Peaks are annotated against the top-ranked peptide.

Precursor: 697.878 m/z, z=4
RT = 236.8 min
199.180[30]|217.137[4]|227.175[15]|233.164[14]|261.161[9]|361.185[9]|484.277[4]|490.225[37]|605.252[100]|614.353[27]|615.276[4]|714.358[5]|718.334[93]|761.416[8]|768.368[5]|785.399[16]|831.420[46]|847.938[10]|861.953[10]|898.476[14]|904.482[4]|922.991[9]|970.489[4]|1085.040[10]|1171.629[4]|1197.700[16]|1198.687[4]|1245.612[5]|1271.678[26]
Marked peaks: 361.185 is y3 +ADR, 490.225 is y4 +E, 605.252 is y5 +D, 718.334 is y6 +L, 831.420 is y7 +I, 1171.629 is y10 +QVL, 861.953 is y15^2, 227.175 is b2 +LL, 484.277 is b4 +EQ, 922.991 is b17^2, 199.180 is a2
Plausible peptides:
- LLEQLNAGNLDLSHVQVLILDEADR: 90%
Elemental formula: C121H202N34O41 | Calculated mass: 2787.4767 Da | Intensity explained: 66% | Protein match: ATP-dependent DEAD-box RNA helicase require for 50S ribosomal subunit biogenesis (srmB, Q88ED3) | Species: Pseudomonas putida | Observed mass: 2787.483 Da

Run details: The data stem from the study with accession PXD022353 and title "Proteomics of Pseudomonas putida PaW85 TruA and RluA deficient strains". Source species: Pseudomonas putida KT2440. Sample conditions: strain: PaW85 (KT2440 isogenic); material: whole cells; genotype: rluA deletion; medium: M9 glucose + casamino acids; time: mid-log phase. The digesting enzyme was trypsin. Spectra were acquired on LTQ Orbitrap XL.